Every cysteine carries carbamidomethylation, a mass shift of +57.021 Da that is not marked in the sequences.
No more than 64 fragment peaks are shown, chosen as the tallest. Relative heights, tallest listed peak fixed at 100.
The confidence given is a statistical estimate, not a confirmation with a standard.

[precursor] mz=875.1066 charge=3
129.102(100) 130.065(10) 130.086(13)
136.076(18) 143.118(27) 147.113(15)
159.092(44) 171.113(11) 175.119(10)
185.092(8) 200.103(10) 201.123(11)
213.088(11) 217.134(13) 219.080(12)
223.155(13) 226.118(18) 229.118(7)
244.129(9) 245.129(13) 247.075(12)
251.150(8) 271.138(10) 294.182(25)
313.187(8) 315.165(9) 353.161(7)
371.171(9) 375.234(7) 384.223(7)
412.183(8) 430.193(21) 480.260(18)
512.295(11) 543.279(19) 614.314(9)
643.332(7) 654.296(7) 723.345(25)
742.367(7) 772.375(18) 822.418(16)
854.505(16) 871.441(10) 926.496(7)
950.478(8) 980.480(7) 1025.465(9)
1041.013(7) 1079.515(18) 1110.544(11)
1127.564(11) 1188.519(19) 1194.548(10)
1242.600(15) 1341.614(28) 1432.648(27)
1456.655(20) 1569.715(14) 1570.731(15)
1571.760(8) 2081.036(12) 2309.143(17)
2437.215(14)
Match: ADKDLAQALKLDFDEQVNEWFK (prob. 99%)
Modifications: none; Formula: C119H179N29O38; Calculated mass: 2622.2966 Da; Precursor mass error: +0.5 ppm; Matched intensity: 60%; Cleavages seen: 18 of 21; Protein: Hsp70-interacting protein N-terminal domain-containing protein (NEMVEDRAFT_v1g79755, A7RFM8); Residues: 194-215; Taxon: Nematostella vectensis; Precursor neutral mass: 2622.298 Da
Labelled peaks: 147.11 y1+, 294.18 y2+, 480.26 y3+, 723.35 y5+, 822.42 y6+, 950.48 y7+, 1079.52 y8+, 1194.55 y9+, 1341.61 y10+, 1456.66 y11+, 1569.72 y12+, 2081.04 y17+, 1041.01 y17++, 2309.14 y19+, 2437.22 y20+, 315.17 b3+, 430.19 b4+, 543.28 b5+, 614.31 b6+, 742.37 b7+, 926.50 b9+, 129.10 y1-H2O+, 130.09 y1-NH3+, 412.18 b4-H2O+, 200.10 int(AQ), 201.12 int(DL-CO), 229.12 int(DL), 244.13 int(DK), 271.14 int(AQA), 313.19 int(LAQ), 384.22 int(LAQA), 159.09 imm W, 1570.73 y12+ M+1

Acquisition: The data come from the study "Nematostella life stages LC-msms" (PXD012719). Sample species: Nematostella vectensis. Digestion of the proteins employed trypsin. Instrument: Q Exactive. The peak lists were processed by MaxQuant, which moves fragments of known charge to their 1+ m/z.